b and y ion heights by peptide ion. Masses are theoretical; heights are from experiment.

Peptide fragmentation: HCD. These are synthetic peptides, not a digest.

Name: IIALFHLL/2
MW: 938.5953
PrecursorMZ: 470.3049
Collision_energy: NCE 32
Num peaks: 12
132.102 20 y1
227.175 679 b2
245.186 70 y2
298.213 220 b3
382.245 999 y3
411.297 10 b4
529.313 350 y4
642.397 180 y5
695.424 250 b6
713.434 979 y6
808.508 20 b7
826.519 190 y7

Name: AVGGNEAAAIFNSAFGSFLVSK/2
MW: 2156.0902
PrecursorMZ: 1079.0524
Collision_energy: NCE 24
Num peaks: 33
147.113 40 y1
171.113 30 b2
234.145 340 y2
285.156 20 b4
333.213 200 y3
399.199 50 b5
446.297 130 y4
528.241 160 b6
593.366 120 y5
599.278 180 b7
670.315 200 b8
680.398 70 y6
737.419 280 y7
741.353 290 b9
854.437 260 b10
884.488 230 y8
955.525 140 y9
994.000 40 y20(2+)
1001.505 80 b11
1042.557 220 y10
1115.548 20 b12
1156.600 370 y11
1202.580 20 b13
1273.617 20 b14
1303.668 999 y12
1416.752 470 y13
1420.686 20 b15
1487.789 480 y14
1558.826 360 y15
1629.864 190 y16
1758.906 50 y17
1923.960 10 b20
1986.992 10 y20

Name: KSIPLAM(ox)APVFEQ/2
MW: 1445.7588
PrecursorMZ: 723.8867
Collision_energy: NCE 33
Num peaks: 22
147.076 999 y1
216.134 30 b2
276.119 160 y2
329.218 230 b3
379.217 60 b7(2+)
414.736 70 b8(2+)
423.187 150 y3
426.271 10 b4
463.262 60 b9(2+)
512.797 20 b10(2+)
539.355 50 b5
586.331 20 b11(2+)
610.392 80 b6
619.309 190 y5
690.346 70 y6
757.428 70 b7
828.465 230 b8
925.518 20 b9
1024.586 280 b10
1118.555 50 y10
1171.654 90 b11
1300.697 40 b12

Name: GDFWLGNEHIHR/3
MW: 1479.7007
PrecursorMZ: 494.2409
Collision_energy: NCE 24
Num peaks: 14
173.056 40 b2
175.119 30 y1
312.178 40 y2
320.124 60 b3
403.207 30 y6(2+)
425.262 20 y3
431.718 589 y7(2+)
488.260 999 y8(2+)
506.203 50 b4
562.321 20 y4
581.299 589 y9(2+)
619.287 30 b5
654.833 190 y10(2+)
862.428 30 y7